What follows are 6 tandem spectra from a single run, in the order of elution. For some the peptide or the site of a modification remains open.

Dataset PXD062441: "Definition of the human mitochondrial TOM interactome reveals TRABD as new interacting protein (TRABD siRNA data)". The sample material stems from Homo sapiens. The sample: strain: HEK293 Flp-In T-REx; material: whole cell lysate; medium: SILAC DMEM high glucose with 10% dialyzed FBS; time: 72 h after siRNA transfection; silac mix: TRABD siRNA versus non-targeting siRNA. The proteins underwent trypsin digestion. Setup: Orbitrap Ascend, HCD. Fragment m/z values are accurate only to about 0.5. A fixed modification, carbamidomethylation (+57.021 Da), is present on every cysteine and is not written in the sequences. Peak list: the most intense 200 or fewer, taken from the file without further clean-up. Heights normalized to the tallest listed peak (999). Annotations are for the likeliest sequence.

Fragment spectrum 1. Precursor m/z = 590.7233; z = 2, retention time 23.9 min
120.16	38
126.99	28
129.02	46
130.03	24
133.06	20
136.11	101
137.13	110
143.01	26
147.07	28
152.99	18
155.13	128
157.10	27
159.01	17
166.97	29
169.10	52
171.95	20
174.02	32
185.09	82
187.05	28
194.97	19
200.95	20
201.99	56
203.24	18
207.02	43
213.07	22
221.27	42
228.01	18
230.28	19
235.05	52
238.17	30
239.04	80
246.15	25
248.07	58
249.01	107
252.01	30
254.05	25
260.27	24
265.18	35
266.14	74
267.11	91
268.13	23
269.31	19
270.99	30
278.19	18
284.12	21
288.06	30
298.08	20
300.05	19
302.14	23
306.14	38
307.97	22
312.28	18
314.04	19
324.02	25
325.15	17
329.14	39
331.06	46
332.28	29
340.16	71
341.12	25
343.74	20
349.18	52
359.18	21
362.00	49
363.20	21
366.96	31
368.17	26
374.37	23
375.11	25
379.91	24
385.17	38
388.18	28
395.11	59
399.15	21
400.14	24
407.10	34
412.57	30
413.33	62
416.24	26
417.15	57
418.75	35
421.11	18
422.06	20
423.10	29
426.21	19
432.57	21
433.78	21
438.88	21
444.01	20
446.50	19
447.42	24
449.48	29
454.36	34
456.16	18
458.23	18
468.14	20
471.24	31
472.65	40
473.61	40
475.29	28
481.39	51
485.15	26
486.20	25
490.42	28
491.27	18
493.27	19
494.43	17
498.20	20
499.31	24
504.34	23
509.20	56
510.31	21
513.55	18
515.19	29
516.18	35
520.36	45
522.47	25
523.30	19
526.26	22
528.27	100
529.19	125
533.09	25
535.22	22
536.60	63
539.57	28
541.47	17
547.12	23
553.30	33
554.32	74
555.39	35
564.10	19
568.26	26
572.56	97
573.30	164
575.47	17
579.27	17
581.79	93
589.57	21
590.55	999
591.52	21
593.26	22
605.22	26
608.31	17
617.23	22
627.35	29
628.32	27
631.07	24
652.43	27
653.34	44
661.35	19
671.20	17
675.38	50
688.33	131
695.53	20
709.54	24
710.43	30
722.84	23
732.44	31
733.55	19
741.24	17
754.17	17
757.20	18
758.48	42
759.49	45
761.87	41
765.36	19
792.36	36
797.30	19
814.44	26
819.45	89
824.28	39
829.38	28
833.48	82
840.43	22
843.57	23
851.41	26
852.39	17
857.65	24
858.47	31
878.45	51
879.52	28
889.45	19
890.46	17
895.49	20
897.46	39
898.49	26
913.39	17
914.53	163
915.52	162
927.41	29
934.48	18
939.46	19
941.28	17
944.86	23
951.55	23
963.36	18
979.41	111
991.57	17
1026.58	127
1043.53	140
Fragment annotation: {"413.33": "y_3", "573.30": "y_4", "688.33": "y_5", "819.45": "y_6", "979.41": "y_7", "201.99": "b_2", "493.27": "b_4", "608.31": "b_5", "185.09": "b_2-NH3 or y_1", "581.79": "precursor-H2O++"}
Call: SNCMDCLDR(+10.01) (99%)

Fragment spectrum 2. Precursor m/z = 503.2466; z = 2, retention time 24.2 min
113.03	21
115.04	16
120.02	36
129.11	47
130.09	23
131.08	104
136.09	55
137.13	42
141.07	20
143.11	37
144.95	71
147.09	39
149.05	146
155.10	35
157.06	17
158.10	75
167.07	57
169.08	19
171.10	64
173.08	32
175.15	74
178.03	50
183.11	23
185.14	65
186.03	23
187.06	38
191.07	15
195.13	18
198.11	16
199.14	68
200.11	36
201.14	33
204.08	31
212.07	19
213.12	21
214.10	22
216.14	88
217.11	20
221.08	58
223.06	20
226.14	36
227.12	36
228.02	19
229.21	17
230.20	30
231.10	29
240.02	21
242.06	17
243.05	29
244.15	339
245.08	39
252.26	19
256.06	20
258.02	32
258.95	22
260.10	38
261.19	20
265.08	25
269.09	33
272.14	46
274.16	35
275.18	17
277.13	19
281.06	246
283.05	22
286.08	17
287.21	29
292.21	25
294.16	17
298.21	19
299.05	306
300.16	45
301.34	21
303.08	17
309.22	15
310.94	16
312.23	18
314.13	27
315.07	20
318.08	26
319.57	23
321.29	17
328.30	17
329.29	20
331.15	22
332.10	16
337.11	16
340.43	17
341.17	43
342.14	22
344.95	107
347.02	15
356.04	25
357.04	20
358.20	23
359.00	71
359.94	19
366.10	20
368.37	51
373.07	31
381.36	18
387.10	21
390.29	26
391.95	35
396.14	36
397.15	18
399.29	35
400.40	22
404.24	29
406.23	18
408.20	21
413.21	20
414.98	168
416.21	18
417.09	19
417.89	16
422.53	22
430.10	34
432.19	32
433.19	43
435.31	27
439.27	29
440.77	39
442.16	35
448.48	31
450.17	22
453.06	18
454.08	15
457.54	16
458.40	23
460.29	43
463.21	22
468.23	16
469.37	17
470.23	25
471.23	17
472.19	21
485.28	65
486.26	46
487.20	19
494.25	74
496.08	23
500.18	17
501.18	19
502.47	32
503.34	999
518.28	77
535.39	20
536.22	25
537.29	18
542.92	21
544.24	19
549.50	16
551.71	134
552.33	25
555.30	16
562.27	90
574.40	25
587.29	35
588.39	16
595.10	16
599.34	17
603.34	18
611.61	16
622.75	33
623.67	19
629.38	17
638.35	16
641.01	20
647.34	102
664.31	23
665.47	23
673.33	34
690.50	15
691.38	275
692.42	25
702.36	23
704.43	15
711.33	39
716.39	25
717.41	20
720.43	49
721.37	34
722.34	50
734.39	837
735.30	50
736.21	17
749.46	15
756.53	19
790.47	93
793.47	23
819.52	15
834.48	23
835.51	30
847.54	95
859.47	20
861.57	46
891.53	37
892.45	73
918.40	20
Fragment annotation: {"185.14": "y_1", "562.27": "y_4", "691.38": "y_5", "790.47": "y_6", "144.95": "b_2", "216.14": "b_3", "199.14": "b_3-NH3", "494.25": "precursor-H2O++", "692.42": "y_5 iso1"}
Call: SGAVEETFR(+10.01) (75%); ISATAEDGNK (10%)

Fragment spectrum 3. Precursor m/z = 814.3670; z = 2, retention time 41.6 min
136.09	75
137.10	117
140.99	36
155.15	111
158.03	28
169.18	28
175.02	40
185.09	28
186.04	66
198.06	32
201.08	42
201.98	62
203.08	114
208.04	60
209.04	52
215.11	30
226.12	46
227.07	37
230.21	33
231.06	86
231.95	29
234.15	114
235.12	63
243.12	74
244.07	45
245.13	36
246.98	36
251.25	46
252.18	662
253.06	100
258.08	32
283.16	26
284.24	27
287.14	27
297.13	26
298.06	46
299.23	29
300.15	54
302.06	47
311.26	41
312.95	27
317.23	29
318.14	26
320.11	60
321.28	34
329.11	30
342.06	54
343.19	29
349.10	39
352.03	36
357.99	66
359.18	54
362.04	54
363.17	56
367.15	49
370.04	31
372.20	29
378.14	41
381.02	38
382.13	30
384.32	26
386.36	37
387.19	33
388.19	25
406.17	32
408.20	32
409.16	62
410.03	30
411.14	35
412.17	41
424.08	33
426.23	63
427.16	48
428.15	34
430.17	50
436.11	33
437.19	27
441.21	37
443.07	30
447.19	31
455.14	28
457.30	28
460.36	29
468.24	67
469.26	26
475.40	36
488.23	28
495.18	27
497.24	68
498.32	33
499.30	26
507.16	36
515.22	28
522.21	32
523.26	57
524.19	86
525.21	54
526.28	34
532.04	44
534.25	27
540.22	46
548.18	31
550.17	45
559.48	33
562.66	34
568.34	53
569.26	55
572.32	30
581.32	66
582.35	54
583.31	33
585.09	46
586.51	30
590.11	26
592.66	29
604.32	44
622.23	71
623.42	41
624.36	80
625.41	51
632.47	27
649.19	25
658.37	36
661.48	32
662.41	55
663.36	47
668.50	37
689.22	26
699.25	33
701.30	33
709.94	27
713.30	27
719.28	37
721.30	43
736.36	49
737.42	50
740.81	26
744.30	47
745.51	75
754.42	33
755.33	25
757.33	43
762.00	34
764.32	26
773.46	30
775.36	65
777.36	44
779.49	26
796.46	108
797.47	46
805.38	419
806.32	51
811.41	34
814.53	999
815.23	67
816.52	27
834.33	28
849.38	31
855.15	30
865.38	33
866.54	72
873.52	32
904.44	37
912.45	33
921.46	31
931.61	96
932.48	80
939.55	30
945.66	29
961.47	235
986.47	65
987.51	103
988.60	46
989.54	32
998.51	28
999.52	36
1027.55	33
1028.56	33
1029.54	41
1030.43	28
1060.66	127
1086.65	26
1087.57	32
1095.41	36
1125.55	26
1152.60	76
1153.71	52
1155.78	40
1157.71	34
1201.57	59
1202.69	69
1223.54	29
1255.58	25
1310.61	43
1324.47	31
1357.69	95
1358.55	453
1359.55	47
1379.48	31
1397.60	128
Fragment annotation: {"185.09": "y_1", "775.36": "y_6", "904.44": "y_7", "961.47": "y_8", "1060.66": "y_9", "1223.54": "y_10", "1310.61": "y_11", "1397.60": "y_12", "231.06": "b_2", "568.34": "b_5", "300.15": "b_3-H2O", "203.08": "a_2", "540.22": "a_5", "805.38": "precursor-H2O++", "136.09": "immonium Y"}
Call: MVSSYVGENAEFER(+10.01) (85%)

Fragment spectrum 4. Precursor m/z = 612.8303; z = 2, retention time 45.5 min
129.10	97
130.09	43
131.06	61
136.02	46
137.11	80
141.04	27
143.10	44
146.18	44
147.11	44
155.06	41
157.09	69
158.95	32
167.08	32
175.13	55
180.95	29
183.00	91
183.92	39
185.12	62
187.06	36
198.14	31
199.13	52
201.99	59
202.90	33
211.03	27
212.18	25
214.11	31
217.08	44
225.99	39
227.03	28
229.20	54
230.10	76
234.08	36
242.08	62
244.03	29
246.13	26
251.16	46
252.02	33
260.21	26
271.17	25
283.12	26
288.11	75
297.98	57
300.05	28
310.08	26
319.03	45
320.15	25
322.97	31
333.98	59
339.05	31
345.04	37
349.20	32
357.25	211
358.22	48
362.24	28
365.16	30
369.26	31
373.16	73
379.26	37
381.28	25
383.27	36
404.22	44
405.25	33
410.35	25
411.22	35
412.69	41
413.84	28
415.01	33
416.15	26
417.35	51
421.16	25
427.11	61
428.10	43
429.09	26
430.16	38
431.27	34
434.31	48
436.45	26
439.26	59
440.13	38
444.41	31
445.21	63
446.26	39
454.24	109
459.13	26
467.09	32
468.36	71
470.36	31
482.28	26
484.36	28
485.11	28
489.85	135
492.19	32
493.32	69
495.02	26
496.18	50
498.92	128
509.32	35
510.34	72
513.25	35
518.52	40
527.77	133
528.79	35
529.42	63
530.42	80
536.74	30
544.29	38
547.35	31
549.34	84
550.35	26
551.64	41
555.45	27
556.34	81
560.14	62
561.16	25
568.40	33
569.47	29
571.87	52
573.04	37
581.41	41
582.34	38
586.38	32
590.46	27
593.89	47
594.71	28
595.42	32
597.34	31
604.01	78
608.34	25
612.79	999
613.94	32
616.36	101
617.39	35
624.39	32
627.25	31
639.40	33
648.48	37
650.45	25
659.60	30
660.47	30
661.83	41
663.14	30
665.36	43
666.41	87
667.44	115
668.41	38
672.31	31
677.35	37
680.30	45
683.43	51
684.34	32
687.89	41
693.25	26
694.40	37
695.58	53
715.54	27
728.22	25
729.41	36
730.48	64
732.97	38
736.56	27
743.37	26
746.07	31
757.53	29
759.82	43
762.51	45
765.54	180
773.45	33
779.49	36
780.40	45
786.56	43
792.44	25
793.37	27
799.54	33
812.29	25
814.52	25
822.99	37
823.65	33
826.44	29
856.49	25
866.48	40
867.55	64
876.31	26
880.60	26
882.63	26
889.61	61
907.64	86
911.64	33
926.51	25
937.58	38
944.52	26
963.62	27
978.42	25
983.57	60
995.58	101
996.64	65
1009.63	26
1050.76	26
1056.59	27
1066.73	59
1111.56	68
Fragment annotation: {"175.13": "y_1", "288.11": "y_2", "417.35": "y_3", "530.42": "y_4", "667.44": "y_5", "867.55": "y_7", "498.92": "y_8++", "1111.56": "y_9", "556.34": "y_9++", "229.20": "b_2", "445.21": "b_4", "937.58": "b_8", "157.09": "y_1-H2O", "604.01": "precursor-H2O++", "668.41": "y_5 iso1"}
Call: IDESIHLQ(+0.98)LR (99%)

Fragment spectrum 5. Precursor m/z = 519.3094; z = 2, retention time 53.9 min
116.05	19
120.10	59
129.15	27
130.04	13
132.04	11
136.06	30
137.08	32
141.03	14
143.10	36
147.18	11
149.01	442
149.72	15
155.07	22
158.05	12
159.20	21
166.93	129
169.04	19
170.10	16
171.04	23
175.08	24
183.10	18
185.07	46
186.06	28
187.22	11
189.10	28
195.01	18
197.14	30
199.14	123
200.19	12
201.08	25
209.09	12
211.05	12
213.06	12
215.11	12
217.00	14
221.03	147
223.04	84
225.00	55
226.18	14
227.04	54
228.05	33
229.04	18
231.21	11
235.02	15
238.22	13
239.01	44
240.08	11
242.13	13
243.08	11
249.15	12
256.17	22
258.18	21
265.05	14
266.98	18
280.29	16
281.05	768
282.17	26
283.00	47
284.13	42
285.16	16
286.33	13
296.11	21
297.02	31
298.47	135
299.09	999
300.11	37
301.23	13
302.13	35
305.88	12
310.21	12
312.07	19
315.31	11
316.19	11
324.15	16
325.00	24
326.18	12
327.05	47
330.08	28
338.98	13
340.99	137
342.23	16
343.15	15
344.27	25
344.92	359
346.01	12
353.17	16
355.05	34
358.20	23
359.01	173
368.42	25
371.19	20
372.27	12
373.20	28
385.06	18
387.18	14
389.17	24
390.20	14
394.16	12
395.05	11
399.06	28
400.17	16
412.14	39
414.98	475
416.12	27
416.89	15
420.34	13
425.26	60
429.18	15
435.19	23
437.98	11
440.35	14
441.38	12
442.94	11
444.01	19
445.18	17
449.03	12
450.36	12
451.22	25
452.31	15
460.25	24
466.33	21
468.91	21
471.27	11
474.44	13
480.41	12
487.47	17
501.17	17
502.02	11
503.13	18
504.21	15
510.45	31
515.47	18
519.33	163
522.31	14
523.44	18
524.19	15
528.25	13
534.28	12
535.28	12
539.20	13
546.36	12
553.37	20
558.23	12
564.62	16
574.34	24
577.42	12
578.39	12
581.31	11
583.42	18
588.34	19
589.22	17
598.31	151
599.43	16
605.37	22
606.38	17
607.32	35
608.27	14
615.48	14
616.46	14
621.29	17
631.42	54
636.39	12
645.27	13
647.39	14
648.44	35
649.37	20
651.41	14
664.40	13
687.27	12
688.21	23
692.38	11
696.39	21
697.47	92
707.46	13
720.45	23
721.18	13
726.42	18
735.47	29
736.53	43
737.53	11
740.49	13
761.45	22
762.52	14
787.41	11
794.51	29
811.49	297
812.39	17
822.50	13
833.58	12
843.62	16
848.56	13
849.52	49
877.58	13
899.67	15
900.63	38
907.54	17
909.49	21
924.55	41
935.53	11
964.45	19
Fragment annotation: {"185.07": "y_1", "412.14": "y_3", "598.31": "y_4", "697.47": "y_5", "811.49": "y_6", "924.55": "y_7", "227.04": "b_2", "340.99": "b_3", "166.93": "y_1-H2O", "199.14": "a_2", "159.20": "immonium W", "599.43": "y_4 iso1", "812.39": "y_6 iso1"}
Call: LLNVWQVR(+10.01) (90%)

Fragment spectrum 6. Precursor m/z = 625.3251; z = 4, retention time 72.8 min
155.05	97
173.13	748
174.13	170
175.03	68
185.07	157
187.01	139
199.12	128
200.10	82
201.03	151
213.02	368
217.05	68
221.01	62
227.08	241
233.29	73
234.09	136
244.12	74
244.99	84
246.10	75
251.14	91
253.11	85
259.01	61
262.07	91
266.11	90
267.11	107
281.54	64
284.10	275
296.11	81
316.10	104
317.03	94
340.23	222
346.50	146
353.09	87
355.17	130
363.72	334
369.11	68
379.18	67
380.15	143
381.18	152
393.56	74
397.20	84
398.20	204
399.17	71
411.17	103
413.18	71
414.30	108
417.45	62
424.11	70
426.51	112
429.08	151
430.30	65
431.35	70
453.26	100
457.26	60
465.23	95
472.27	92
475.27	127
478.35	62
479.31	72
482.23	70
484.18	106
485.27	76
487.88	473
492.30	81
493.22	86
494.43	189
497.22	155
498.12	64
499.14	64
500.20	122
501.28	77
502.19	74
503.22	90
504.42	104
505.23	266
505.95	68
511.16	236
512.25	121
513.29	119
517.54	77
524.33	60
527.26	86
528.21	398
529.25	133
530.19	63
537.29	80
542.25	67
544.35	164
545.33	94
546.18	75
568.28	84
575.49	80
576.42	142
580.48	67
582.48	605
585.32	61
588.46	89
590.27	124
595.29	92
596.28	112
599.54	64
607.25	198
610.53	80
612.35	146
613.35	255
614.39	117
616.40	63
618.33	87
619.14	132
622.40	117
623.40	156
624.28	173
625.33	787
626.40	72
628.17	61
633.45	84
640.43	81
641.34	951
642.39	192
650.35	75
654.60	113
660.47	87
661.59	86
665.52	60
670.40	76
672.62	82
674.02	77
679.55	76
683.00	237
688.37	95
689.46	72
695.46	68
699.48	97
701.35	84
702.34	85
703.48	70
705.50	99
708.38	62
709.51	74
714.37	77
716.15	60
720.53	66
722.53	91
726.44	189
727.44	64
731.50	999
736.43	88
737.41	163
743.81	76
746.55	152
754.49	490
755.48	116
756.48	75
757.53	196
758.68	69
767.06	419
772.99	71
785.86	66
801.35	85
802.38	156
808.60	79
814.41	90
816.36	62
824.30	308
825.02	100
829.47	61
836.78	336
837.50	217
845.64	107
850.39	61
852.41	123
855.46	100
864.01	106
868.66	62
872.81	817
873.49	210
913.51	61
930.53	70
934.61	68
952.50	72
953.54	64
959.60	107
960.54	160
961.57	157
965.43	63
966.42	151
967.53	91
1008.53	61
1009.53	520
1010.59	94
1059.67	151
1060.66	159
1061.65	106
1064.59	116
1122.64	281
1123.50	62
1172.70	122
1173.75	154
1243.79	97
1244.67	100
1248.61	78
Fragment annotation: {"284.10": "y_2", "398.20": "y_3", "497.22": "y_4", "757.53": "y_6", "1009.53": "y_8", "1122.64": "y_9", "618.33": "y_10++", "683.00": "y_11++", "731.50": "y_12++", "487.88": "y_12+++", "767.06": "y_13++", "824.30": "y_14++", "872.81": "y_15++", "582.48": "y_15+++", "262.07": "b_2", "528.21": "b_4", "641.34": "b_5", "754.49": "b_6", "966.42": "b_8", "1172.70": "b_20++", "381.18": "y_3-NH3", "479.31": "y_4-H2O", "855.46": "y_7-NH3", "244.12": "b_2-H2O", "737.41": "b_6-NH3", "736.43": "b_6-H2O or b_13-H2O++", "399.17": "y_3 iso1", "498.12": "y_4 iso1", "529.25": "b_4 iso1", "642.39": "b_5 iso1", "755.48": "b_6 iso1", "758.68": "y_6 iso1", "967.53": "b_8 iso1", "1010.59": "y_8 iso1", "1123.50": "y_9 iso1"}
Call: NFEHLIPDAPELIHDFLVNEK(+8.01) (99%)